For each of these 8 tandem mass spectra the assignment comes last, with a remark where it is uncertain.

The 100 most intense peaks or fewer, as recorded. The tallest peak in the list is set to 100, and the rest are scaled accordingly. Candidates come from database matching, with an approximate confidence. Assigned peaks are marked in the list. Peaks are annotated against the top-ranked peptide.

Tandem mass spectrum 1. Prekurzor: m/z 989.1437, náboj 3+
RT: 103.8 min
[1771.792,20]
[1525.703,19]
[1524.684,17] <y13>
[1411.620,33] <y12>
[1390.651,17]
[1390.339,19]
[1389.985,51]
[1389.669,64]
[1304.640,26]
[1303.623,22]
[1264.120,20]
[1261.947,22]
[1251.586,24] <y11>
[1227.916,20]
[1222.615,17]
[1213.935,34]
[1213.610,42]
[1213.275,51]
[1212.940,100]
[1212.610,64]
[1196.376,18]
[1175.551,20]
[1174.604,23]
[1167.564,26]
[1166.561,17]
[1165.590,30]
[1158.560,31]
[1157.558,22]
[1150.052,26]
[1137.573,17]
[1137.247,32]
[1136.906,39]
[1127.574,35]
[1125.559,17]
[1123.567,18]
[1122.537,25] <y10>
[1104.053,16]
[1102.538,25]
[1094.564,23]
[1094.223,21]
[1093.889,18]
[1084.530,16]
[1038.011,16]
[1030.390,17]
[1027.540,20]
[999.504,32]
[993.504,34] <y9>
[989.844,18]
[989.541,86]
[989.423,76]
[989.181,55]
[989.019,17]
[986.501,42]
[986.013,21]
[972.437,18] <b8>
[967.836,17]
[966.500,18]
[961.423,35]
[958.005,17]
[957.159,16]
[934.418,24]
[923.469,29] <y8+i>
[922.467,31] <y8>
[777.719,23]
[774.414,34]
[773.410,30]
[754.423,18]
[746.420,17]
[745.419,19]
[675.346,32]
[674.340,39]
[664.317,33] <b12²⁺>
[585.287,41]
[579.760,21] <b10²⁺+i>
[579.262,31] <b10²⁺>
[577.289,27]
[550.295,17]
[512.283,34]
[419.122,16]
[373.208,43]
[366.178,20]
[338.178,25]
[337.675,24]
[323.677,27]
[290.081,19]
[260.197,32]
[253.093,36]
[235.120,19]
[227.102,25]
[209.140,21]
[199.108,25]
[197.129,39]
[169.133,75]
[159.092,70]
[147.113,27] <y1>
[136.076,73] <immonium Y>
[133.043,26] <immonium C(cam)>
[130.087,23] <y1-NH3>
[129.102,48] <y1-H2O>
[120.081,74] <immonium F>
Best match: QQFHVTC[+57.0215]AQGLGLLC[+57.0215]EEAGNYLDNVK picked at isotope +1 (prob. 90%)
Bonds covered: 10 of 25; Measured neutral mass: 2964.409 Da (M+1 peak)

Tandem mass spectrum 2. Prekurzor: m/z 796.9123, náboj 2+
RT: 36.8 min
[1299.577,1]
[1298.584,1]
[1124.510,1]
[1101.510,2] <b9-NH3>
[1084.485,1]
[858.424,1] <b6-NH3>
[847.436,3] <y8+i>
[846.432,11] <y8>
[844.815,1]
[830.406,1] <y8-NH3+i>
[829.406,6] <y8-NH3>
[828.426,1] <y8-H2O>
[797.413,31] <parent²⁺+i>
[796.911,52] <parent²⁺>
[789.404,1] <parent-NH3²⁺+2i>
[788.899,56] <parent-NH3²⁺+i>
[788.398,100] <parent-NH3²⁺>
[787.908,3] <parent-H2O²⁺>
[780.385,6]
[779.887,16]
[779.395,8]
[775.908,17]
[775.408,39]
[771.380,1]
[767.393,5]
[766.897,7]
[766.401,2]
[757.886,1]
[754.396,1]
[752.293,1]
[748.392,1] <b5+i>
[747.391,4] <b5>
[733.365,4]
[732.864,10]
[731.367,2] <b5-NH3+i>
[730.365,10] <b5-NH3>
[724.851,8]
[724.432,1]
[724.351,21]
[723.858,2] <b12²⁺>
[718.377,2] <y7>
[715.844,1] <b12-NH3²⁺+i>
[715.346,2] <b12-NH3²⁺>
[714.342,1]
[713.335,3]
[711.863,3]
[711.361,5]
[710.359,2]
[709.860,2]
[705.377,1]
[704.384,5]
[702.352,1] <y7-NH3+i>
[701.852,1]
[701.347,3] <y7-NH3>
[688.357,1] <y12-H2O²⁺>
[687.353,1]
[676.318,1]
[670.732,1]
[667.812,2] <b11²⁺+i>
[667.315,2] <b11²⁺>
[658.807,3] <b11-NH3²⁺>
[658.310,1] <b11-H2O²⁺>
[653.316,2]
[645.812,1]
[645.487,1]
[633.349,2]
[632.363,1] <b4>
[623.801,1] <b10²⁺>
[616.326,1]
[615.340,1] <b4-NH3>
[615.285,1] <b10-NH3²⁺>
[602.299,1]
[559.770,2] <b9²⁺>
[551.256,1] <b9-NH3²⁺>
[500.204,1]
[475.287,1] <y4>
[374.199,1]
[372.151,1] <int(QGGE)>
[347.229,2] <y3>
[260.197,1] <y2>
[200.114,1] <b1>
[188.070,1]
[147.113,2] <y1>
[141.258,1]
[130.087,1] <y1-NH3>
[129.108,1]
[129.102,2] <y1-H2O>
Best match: [+43.0058]-RRIYDQGGEQSLK (prob. 85%)
Error: +2.1 ppm; Bonds covered: 8 of 12; Organism: Trichoplusia ni; Measured neutral mass: 1591.810 Da

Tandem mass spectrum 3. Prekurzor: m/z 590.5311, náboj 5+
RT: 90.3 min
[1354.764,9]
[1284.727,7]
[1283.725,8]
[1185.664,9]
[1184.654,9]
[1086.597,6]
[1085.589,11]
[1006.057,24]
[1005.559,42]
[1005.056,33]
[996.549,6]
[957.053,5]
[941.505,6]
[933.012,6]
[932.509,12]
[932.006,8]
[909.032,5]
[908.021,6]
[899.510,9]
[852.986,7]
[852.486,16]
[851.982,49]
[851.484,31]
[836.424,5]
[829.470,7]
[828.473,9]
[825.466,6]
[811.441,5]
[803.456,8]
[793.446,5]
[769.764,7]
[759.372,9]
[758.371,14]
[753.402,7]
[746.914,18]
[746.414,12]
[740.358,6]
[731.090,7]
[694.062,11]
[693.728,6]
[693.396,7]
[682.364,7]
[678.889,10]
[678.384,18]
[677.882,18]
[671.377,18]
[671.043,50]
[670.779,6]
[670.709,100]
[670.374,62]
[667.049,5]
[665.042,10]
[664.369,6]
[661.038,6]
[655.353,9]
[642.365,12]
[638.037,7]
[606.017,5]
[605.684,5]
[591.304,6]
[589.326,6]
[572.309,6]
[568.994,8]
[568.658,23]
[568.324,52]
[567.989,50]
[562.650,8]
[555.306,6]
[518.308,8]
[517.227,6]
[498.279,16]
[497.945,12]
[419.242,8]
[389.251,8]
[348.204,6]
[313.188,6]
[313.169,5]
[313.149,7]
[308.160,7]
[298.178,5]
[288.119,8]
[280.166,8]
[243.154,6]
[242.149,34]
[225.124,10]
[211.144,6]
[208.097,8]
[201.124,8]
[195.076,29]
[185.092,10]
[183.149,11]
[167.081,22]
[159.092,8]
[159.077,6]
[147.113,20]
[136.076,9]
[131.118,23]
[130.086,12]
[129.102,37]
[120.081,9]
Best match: none found
Measured neutral mass: 2947.619 Da

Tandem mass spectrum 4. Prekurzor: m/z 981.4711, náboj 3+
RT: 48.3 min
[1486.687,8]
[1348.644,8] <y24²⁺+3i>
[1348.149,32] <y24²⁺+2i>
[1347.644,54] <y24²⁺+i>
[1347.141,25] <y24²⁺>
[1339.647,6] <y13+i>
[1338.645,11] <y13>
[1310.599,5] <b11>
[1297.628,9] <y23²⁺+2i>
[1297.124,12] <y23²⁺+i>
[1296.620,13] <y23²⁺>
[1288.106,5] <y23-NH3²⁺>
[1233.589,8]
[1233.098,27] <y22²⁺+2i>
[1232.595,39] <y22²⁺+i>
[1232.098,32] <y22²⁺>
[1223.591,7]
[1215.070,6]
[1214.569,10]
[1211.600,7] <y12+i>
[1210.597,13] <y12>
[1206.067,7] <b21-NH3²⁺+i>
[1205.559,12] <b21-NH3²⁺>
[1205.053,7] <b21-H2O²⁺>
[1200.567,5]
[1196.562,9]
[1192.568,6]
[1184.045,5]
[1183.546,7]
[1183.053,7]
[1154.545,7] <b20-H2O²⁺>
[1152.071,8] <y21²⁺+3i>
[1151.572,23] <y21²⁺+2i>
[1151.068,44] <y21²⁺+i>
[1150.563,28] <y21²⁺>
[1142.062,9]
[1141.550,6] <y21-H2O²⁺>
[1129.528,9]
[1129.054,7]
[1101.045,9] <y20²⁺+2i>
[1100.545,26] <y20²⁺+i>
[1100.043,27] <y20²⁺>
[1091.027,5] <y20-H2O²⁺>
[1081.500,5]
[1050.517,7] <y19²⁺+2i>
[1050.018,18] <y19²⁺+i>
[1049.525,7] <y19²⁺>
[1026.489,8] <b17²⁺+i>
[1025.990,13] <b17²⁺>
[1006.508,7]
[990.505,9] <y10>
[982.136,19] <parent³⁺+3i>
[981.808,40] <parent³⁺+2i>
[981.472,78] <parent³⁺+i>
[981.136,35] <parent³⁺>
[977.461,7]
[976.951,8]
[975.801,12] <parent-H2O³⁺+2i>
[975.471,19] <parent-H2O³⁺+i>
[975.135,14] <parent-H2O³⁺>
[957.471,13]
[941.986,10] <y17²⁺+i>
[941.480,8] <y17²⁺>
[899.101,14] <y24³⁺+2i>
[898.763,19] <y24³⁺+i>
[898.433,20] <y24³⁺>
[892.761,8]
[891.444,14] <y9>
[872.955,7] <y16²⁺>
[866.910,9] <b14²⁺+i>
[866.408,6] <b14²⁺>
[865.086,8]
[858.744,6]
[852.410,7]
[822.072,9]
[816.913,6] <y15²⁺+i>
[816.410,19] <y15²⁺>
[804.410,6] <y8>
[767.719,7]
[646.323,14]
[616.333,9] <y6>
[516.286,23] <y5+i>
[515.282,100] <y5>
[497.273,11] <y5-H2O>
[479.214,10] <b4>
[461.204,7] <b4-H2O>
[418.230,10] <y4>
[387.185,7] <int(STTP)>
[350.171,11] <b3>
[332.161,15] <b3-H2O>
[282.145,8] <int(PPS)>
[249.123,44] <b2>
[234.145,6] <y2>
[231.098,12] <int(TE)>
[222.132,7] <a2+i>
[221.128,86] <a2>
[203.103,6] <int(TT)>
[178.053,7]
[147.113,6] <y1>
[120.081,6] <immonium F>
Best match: TFTEYTTSEHIRHQGYVSSTTPPSSK picked at isotope +1 (prob. 99%)
Bonds covered: 19 of 25; Organism: Trichoplusia ni; Measured neutral mass: 2941.391 Da (M+1 peak)

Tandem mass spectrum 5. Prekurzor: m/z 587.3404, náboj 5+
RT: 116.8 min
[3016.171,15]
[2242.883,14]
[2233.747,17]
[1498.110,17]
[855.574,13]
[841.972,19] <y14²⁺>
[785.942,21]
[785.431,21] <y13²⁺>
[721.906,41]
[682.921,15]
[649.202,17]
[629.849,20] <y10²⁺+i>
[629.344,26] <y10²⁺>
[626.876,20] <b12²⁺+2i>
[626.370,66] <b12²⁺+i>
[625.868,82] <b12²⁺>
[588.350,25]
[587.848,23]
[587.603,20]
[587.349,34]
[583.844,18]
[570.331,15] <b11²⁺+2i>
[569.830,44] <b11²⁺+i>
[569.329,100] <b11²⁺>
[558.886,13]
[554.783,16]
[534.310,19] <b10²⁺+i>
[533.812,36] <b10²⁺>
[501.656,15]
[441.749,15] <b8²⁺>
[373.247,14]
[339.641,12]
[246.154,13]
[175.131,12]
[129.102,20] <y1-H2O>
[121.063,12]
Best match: RRADLAQALAALLQALPRPHTLTH[+57.0215]NK (prob. 20%); else RRADLAQALAALLQALPRPH[+57.0215]TLTHNK (prob. 20%)
Measured neutral mass: 2931.666 Da

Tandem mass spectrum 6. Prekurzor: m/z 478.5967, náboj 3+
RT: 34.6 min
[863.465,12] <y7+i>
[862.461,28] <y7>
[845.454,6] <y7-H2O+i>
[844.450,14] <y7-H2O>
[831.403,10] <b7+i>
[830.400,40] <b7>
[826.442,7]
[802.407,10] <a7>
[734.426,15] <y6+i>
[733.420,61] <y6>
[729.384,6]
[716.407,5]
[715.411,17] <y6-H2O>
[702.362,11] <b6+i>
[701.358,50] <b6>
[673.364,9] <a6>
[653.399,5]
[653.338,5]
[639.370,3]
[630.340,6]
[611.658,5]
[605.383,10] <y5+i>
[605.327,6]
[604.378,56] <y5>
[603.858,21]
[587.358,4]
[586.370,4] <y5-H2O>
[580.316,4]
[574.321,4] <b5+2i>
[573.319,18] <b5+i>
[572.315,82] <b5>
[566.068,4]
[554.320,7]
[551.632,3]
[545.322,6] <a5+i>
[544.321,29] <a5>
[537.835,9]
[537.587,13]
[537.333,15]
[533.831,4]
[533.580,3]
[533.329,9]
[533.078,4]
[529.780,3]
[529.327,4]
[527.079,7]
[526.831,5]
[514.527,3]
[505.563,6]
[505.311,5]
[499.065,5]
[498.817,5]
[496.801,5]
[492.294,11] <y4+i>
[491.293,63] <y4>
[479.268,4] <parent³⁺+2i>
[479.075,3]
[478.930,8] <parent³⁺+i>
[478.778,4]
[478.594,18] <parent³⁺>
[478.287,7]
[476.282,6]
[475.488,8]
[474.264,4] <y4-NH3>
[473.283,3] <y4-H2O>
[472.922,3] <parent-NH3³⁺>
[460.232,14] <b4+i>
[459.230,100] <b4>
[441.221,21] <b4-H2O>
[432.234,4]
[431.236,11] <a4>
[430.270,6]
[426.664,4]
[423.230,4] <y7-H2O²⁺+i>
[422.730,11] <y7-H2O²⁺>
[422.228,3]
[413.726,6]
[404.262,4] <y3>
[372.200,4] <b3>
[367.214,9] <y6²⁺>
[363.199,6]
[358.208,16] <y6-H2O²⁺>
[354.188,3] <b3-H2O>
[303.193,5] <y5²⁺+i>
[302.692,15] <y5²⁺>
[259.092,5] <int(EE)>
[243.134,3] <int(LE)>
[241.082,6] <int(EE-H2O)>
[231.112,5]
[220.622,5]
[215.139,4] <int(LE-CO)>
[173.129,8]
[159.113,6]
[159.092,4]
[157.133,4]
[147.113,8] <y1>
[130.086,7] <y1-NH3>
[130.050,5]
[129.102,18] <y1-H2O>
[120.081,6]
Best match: [+57.0215]-RASSLEELSRTK (prob. 75%)
Measured neutral mass: 1432.768 Da

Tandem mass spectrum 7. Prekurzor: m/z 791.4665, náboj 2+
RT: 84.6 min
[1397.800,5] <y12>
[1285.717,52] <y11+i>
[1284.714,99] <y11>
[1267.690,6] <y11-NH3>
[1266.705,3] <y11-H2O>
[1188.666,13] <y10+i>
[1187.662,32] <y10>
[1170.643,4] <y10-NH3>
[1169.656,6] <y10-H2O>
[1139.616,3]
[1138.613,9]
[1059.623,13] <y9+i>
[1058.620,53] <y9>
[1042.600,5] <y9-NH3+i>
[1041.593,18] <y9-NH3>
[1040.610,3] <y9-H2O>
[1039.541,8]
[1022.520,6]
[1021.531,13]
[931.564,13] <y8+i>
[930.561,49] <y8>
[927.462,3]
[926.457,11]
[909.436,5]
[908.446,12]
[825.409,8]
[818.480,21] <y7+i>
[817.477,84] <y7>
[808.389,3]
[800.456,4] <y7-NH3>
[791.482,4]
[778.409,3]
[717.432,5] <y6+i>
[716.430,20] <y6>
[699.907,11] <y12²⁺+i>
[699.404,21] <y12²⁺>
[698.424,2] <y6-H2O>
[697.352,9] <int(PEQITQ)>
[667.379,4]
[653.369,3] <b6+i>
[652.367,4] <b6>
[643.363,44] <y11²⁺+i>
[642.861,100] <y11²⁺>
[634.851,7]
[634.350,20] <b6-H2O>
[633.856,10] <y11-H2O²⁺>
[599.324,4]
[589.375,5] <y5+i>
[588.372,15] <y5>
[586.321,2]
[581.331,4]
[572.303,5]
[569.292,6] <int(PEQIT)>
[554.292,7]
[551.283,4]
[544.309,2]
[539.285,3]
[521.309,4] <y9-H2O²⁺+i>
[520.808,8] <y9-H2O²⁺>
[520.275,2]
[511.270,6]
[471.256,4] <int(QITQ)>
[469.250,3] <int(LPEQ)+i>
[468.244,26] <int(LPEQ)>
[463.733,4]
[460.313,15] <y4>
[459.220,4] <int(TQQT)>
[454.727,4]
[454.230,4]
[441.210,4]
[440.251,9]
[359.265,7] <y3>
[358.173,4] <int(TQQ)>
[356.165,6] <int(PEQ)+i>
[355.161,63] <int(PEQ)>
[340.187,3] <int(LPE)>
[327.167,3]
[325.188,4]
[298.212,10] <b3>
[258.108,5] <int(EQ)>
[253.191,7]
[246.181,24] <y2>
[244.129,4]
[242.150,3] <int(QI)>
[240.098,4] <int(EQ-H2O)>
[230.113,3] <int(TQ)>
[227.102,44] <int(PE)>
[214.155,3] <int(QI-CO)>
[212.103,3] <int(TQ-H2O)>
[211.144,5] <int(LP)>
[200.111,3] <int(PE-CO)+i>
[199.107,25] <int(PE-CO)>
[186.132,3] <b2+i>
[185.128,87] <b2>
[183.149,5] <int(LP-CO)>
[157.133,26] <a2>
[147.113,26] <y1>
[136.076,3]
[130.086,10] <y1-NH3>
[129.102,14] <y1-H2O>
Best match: LALPEQITQQTIVK (prob. 99%)
Error: +3.0 ppm; Bonds covered: 12 of 13; Organism: Trichoplusia ni; Measured neutral mass: 1580.918 Da

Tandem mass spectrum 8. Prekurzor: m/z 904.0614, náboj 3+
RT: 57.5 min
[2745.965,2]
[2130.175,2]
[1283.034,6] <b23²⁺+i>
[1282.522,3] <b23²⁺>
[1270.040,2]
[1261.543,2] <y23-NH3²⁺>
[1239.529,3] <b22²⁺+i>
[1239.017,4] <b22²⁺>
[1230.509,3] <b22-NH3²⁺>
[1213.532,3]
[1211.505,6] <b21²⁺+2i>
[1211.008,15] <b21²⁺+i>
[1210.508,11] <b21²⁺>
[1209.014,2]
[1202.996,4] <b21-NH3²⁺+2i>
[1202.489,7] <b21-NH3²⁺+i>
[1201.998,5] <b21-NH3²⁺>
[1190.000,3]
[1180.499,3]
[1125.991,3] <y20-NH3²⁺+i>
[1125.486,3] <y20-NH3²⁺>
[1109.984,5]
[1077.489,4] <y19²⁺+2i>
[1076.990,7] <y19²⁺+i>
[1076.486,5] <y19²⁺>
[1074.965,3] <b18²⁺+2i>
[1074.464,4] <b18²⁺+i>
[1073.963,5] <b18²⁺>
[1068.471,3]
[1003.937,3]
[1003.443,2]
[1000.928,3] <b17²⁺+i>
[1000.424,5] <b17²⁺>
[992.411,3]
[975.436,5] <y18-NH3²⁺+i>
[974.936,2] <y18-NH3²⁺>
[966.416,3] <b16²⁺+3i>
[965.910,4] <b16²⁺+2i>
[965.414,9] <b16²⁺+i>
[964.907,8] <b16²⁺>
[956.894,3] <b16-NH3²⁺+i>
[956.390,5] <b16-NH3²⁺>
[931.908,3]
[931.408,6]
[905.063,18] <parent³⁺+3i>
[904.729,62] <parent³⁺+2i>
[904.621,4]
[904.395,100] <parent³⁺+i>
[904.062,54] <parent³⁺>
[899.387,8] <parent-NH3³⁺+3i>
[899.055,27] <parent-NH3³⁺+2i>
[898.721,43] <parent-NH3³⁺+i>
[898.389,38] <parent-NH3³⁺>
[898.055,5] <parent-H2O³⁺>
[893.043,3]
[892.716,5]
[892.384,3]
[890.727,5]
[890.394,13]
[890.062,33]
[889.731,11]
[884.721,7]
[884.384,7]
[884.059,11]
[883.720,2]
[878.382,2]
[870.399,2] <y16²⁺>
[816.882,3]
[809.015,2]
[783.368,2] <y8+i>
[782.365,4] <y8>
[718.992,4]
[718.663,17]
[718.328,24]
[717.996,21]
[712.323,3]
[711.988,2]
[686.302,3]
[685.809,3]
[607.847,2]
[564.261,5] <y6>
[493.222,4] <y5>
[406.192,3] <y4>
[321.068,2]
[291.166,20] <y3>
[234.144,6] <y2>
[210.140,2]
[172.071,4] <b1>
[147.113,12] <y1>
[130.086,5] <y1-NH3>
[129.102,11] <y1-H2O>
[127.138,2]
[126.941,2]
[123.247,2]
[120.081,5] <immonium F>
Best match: [+43.0058]-QNSADWPERERSAENDAFASDGSK (prob. 35%)
Measured neutral mass: 2709.162 Da

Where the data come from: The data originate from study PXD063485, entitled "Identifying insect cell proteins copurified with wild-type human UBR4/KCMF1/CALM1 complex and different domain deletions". The sample material stems from Trichoplusia ni. Sample conditions: strain: High Five cells; material: purified recombinant human UBR4/KCMF1/CALM1 complex with copurified insect proteins; extract: HisTrap affinity and size-exclusion purification. Digestion enzyme: trypsin. The measurements used Orbitrap Exploris 480 as the mass spectrometer and HCD for fragmentation.